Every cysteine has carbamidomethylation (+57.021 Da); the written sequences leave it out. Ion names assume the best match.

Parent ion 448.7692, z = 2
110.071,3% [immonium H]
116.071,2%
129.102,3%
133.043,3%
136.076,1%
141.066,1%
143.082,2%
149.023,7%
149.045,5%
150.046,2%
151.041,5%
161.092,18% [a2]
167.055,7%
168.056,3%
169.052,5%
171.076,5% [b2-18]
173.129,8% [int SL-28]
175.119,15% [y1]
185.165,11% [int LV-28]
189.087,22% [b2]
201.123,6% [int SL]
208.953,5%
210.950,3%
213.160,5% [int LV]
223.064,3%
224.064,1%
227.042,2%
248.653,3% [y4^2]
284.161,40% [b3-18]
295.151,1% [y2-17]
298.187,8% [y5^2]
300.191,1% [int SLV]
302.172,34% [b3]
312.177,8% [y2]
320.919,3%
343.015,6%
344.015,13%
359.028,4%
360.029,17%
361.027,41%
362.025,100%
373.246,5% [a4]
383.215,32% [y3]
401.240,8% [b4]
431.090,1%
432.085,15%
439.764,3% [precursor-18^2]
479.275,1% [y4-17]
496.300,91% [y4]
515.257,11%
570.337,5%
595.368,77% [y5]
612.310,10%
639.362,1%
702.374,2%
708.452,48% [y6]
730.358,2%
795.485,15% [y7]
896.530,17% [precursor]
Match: TSLVIAHR (99%)
Mods: none; Formula: C39H69N13O11; Precursor mass error: -0.1 ppm; Backbone bonds with an ion: 7 of 7; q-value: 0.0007; From protein: ATP-dependent lipid A-core flippase (msbA, P60753); Location: 531-538; Taxon: Escherichia coli; Precursor neutral mass: 895.524 Da

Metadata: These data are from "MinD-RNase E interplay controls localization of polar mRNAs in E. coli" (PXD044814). The sample was prepared from Escherichia coli. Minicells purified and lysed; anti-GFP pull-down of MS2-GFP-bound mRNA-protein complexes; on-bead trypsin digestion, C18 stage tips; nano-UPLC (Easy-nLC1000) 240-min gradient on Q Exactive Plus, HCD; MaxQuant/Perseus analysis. The sample: strain: chi1488 (minicell-producing); material: minicells (cell poles); extract: anti-GFP pull-down of MS2-GFP-bound RNA, on-bead tryptic digest. Peptides were produced with trypsin as the protease. Which instrument? Q Exactive Plus. Multiply charged fragments may be listed at their singly charged m/z, since the data were charge-deconvoluted.